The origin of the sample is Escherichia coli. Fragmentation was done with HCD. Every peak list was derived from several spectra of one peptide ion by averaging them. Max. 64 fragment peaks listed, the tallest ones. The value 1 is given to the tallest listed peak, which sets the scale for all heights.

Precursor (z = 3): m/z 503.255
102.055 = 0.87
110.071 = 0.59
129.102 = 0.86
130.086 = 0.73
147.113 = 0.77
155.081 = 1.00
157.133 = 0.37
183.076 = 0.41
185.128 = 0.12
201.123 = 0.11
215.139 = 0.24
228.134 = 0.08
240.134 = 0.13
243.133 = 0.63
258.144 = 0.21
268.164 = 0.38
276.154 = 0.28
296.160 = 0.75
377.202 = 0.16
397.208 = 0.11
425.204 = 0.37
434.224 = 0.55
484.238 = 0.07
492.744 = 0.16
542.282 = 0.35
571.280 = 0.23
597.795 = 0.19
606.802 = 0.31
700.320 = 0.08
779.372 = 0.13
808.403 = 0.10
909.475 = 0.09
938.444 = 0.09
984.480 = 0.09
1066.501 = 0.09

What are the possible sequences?
E[-18.0106]ALEVQREHGTEK, 0.99

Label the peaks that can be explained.
155.081 [a2+] | 102.055 [E immonium] | 129.102 [y1-H2O+] | 147.113 [y1+] | 296.160 [b3+] | 130.086 [y1-NH3+] | 243.133 [int LE] | 110.071 [H immonium] | 434.224 [y4+] | 183.076 [b2+] | 268.164 [a3+] | 425.204 [b4+] | 157.133 [int AL-CO] | 542.282 [y9++] | 606.802 [y10++] | 276.154 [y2+] | 215.139 [int LE-CO] | 571.280 [y5+] | 258.144 [y2-H2O+] | 597.795 [y10-H2O++] | 492.744 [y8++] | 377.202 [y3+] | 185.128 [int AL] | 397.208 [a4+] | 984.480 [y8+] | 700.320 [y6+] | 228.134 [int VQ] | 484.238 [y8-NH3++]

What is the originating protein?
Aminomethyltransferase (gcvT, P27248), residues 268 to 280.